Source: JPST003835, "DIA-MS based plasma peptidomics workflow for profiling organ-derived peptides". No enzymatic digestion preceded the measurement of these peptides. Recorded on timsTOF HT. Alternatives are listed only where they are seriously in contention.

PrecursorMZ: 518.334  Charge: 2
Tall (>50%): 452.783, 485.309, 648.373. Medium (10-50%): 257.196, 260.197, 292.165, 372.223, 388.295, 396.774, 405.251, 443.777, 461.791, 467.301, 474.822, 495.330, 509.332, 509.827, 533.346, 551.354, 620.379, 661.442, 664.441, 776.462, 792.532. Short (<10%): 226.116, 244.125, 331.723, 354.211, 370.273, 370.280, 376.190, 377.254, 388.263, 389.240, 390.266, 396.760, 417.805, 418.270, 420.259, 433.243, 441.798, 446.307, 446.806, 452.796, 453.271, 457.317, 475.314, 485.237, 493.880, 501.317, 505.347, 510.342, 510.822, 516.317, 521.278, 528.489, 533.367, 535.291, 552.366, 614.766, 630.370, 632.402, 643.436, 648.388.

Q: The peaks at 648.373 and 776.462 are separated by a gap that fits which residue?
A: Taking the difference yields 128.089, in agreement with lysine (K), residue mass 128.095.

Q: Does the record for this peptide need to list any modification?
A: Nope.

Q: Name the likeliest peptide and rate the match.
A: {"SGVKIYKKL": "99%"}

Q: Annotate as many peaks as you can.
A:
b3-H2O: 226.116
b3: 244.125
int KK: 257.196
y2: 260.197
int YK: 292.165
b4-H2O: 354.211
y3-H2O: 370.280
b4: 372.223
y6-NH3^2: 388.263
y3: 388.295
y6^2: 396.774
int KIY: 405.251
int YKK: 420.259
b8-H2O^2: 443.777
y7^2: 446.307
b8^2: 452.783
a5: 457.317
b5-H2O: 467.301
y8^2: 474.822
b5: 485.309
precursor-H2O^2: 509.332
precursor-NH3^2: 509.827
y4-H2O: 533.346
y4: 551.354
a6: 620.379
b6-H2O: 630.370
b6: 648.373
y5: 664.441
b7: 776.462
y6: 792.532

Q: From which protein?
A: Apolipoprotein B-100 (Apob, E9Q414), residues 3731 to 3739.

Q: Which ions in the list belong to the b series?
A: b3, b4, b5, b6, b7 and b8.